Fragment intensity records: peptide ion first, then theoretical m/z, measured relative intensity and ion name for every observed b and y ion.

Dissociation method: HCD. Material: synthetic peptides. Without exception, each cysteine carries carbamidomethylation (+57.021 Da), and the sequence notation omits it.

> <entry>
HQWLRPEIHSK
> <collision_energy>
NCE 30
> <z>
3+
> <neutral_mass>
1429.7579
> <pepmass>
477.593
│ m/z │ Height │ ion │
│ 147.113 │ 3765 │ y1 │
│ 234.145 │ 6387 │ y2 │
│ 266.125 │ 5278 │ b2 │
│ 361.198 │ 2064 │ b5++ │
│ 371.204 │ 654 │ y3 │
│ 433.746 │ 607 │ y7++ │
│ 452.204 │ 1001 │ b3 │
│ 474.246 │ 3984 │ b7++ │
│ 484.288 │ 909 │ y4 │
│ 490.288 │ 1212 │ y8++ │
│ 530.788 │ 3696 │ b8++ │
│ 583.327 │ 9395 │ y9++ │
│ 599.317 │ 6587 │ b9++ │
│ 642.833 │ 2998 │ b10++ │
│ 647.357 │ 10000 │ y10++ │
│ 710.383 │ 1172 │ y6 │
│ 947.485 │ 543 │ b7 │
│ 1060.569 │ 1931 │ b8 │

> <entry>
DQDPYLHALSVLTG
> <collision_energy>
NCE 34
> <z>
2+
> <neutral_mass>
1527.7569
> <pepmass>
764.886
│ m/z │ Height │ ion │
│ 177.087 │ 10000 │ y2 │
│ 244.093 │ 5630 │ b2 │
│ 290.171 │ 1969 │ y3 │
│ 359.120 │ 4238 │ b3 │
│ 456.173 │ 618 │ b4 │
│ 470.712 │ 611 │ b8++ │
│ 527.254 │ 408 │ b9++ │
│ 570.770 │ 1614 │ b10++ │
│ 619.236 │ 672 │ b5 │
│ 620.304 │ 287 │ b11++ │
│ 732.320 │ 1740 │ b6 │
│ 869.379 │ 3113 │ b7 │
│ 940.416 │ 4248 │ b8 │
│ 1053.500 │ 3833 │ b9 │
│ 1140.532 │ 4902 │ b10 │
│ 1170.652 │ 323 │ y11 │
│ 1239.600 │ 2089 │ b11 │
│ 1352.684 │ 1166 │ b12 │

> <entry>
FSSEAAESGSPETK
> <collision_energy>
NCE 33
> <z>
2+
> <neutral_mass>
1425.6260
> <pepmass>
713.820
│ m/z │ Height │ ion │
│ 147.113 │ 702 │ y1 │
│ 235.108 │ 2979 │ b2 │
│ 248.160 │ 3574 │ y2 │
│ 322.140 │ 474 │ b3 │
│ 377.203 │ 294 │ y3 │
│ 451.182 │ 785 │ b4 │
│ 474.256 │ 10000 │ y4 │
│ 522.219 │ 492 │ b5 │
│ 561.288 │ 1567 │ y5 │
│ 593.257 │ 355 │ b6 │
│ 618.309 │ 3694 │ y6 │
│ 705.341 │ 8794 │ y7 │
│ 722.299 │ 257 │ b7 │
│ 809.331 │ 191 │ b8 │
│ 834.384 │ 6733 │ y8 │
│ 905.421 │ 9604 │ y9 │
│ 953.385 │ 100 │ b10 │
│ 976.458 │ 7251 │ y10 │
│ 1105.501 │ 1698 │ y11 │
│ 1192.533 │ 3081 │ y12 │
│ 1279.565 │ 1201 │ y13 │

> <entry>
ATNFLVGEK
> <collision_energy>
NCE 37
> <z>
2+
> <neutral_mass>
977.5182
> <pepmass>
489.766
│ m/z │ Height │ ion │
│ 147.113 │ 3889 │ y1 │
│ 173.092 │ 3088 │ b2 │
│ 276.155 │ 1165 │ y2 │
│ 287.135 │ 753 │ b3 │
│ 333.177 │ 10000 │ y3 │
│ 432.245 │ 8779 │ y4 │
│ 434.203 │ 255 │ b4 │
│ 545.329 │ 4858 │ y5 │
│ 692.398 │ 4573 │ y6 │
│ 806.441 │ 4517 │ y7 │
│ 907.488 │ 792 │ y8 │

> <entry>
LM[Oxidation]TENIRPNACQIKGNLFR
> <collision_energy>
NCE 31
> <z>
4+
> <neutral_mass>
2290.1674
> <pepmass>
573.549
│ m/z │ Height │ ion │
│ 175.119 │ 1036 │ y1 │
│ 218.139 │ 211 │ y3++ │
│ 261.127 │ 851 │ b2 │
│ 367.719 │ 324 │ y6++ │
│ 525.284 │ 623 │ y13+++ │
│ 543.274 │ 239 │ b9++ │
│ 562.979 │ 176 │ y14+++ │
│ 568.306 │ 382 │ y9++ │
│ 600.993 │ 840 │ y15+++ │
│ 606.336 │ 1855 │ y5 │
│ 644.007 │ 1241 │ y16+++ │
│ 658.808 │ 174 │ b11++ │
│ 660.846 │ 272 │ y11++ │
│ 677.690 │ 10000 │ y17+++ │
│ 706.359 │ 505 │ b18+++ │
│ 709.372 │ 933 │ y12++ │
│ 726.702 │ 3838 │ y18+++ │
│ 734.431 │ 1405 │ y6 │
│ 787.423 │ 271 │ y13++ │
│ 847.515 │ 305 │ y7 │
│ 900.986 │ 304 │ y15++ │
│ 965.507 │ 690 │ y16++ │

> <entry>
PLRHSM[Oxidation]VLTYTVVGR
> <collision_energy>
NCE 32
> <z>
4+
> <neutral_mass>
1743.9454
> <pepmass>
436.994
│ m/z │ Height │ ion │
│ 175.119 │ 4890 │ y1 │
│ 211.144 │ 1144 │ b2 │
│ 232.140 │ 3455 │ y2 │
│ 266.166 │ 337 │ y5++ │
│ 296.172 │ 414 │ b5++ │
│ 331.209 │ 10000 │ y3 │
│ 367.245 │ 673 │ b3 │
│ 369.689 │ 5220 │ b6++ │
│ 419.224 │ 5659 │ b7++ │
│ 430.277 │ 4399 │ y4 │
│ 475.766 │ 2776 │ b8++ │
│ 504.298 │ 1201 │ y9++ │
│ 526.289 │ 1498 │ b9++ │
│ 531.325 │ 1981 │ y5 │
│ 607.821 │ 478 │ b10++ │
│ 738.372 │ 539 │ b6 │
│ 837.440 │ 776 │ b7 │

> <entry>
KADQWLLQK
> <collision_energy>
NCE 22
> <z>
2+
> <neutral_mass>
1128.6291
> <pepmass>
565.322
│ m/z │ Height │ ion │
│ 147.113 │ 5994 │ y1 │
│ 200.139 │ 1879 │ b2 │
│ 275.171 │ 4209 │ y2 │
│ 315.166 │ 5782 │ b3 │
│ 371.698 │ 929 │ b6++ │
│ 388.255 │ 4316 │ y3 │
│ 428.240 │ 1532 │ b7++ │
│ 443.225 │ 843 │ b4 │
│ 501.340 │ 1270 │ y4 │
│ 629.304 │ 1780 │ b5 │
│ 687.419 │ 1863 │ y5 │
│ 742.388 │ 4023 │ b6 │
│ 815.477 │ 5011 │ y6 │
│ 855.472 │ 7271 │ b7 │
│ 930.504 │ 4839 │ y7 │
│ 983.531 │ 6684 │ b8 │
│ 1001.541 │ 10000 │ y8 │

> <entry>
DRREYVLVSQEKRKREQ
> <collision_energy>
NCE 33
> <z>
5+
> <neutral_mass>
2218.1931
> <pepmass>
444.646
│ m/z │ Height │ ion │
│ 147.076 │ 856 │ y1 │
│ 214.622 │ 160 │ b3++ │
│ 279.143 │ 935 │ b4++ │
│ 282.175 │ 88 │ y6+++ │
│ 360.675 │ 2639 │ b5++ │
│ 373.537 │ 91 │ b9+++ │
│ 396.886 │ 546 │ y9+++ │
│ 410.209 │ 7944 │ b6++ │
│ 428.236 │ 88 │ b3 │
│ 429.909 │ 89 │ y10+++ │
│ 466.751 │ 10000 │ b7++ │
│ 487.281 │ 2308 │ y7++ │
│ 516.285 │ 1707 │ b8++ │
│ 551.310 │ 2676 │ y8++ │
│ 559.801 │ 672 │ b9++ │
│ 560.315 │ 523 │ y4 │
│ 594.826 │ 8584 │ y9++ │
│ 623.831 │ 146 │ b10++ │
│ 644.360 │ 1550 │ y10++ │
│ 688.352 │ 135 │ b11++ │
│ 700.902 │ 268 │ y11++ │
│ 720.342 │ 103 │ b5 │
│ 819.411 │ 229 │ b6 │
│ 932.495 │ 76 │ b7 │

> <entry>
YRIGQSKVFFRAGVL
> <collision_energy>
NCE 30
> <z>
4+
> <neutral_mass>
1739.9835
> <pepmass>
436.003
│ m/z │ Height │ ion │
│ 132.102 │ 9019 │ y1 │
│ 320.172 │ 693 │ b2 │
│ 417.235 │ 1221 │ b7++ │
│ 433.256 │ 473 │ b3 │
│ 461.595 │ 794 │ b11+++ │
│ 466.769 │ 4753 │ b8++ │
│ 485.274 │ 562 │ b12+++ │
│ 490.277 │ 827 │ b4 │
│ 504.281 │ 8862 │ b13+++ │
│ 515.330 │ 600 │ y5 │
│ 537.304 │ 3774 │ b14+++ │
│ 540.303 │ 710 │ b9++ │
│ 618.336 │ 2292 │ b5 │
│ 691.888 │ 510 │ b11++ │
│ 705.368 │ 3022 │ b6 │
│ 755.917 │ 10000 │ b13++ │
│ 833.463 │ 1702 │ b7 │

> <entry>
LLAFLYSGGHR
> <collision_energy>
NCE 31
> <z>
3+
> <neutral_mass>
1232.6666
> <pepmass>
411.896
│ m/z │ Height │ ion │
│ 156.593 │ 105 │ y2++ │
│ 175.119 │ 2198 │ y1 │
│ 185.103 │ 131 │ y3++ │
│ 213.614 │ 270 │ y4++ │
│ 227.175 │ 2585 │ b2 │
│ 257.130 │ 507 │ y5++ │
│ 298.213 │ 1042 │ b3 │
│ 312.178 │ 336 │ y2 │
│ 338.662 │ 565 │ y6++ │
│ 369.199 │ 612 │ y3 │
│ 395.204 │ 343 │ y7++ │
│ 426.221 │ 3394 │ y4 │
│ 445.281 │ 483 │ b4 │
│ 468.738 │ 225 │ y8++ │
│ 504.257 │ 88 │ y9++ │
│ 513.253 │ 9517 │ y5 │
│ 558.365 │ 74 │ b5 │
│ 676.316 │ 10000 │ y6 │
│ 789.400 │ 4509 │ y7 │
│ 936.469 │ 724 │ y8 │
│ 1007.506 │ 220 │ y9 │

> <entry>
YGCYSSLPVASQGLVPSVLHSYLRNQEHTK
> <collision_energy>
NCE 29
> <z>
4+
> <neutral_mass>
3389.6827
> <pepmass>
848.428
│ m/z │ Height │ ion │
│ 147.113 │ 310 │ y1 │
│ 381.123 │ 742 │ b3 │
│ 385.219 │ 298 │ y3 │
│ 571.301 │ 259 │ y14+++ │
│ 603.652 │ 1515 │ y15+++ │
│ 706.855 │ 209 │ y11++ │
│ 756.363 │ 244 │ y6 │
│ 763.397 │ 385 │ y12++ │
│ 812.931 │ 324 │ y13++ │
│ 831.334 │ 1266 │ b7 │
│ 854.126 │ 1755 │ y23+++ │
│ 856.447 │ 252 │ y14++ │
│ 904.974 │ 10000 │ y15++ │
│ 954.508 │ 2240 │ y16++ │
│ 1011.050 │ 836 │ y17++ │
│ 1027.455 │ 549 │ b9 │
│ 1039.561 │ 2864 │ y18++ │
│ 1098.492 │ 280 │ b10 │
│ 1103.590 │ 724 │ y19++ │
│ 1147.106 │ 1058 │ y20++ │
│ 1182.625 │ 922 │ y21++ │
│ 1280.685 │ 496 │ y23++ │
│ 1370.604 │ 273 │ b13 │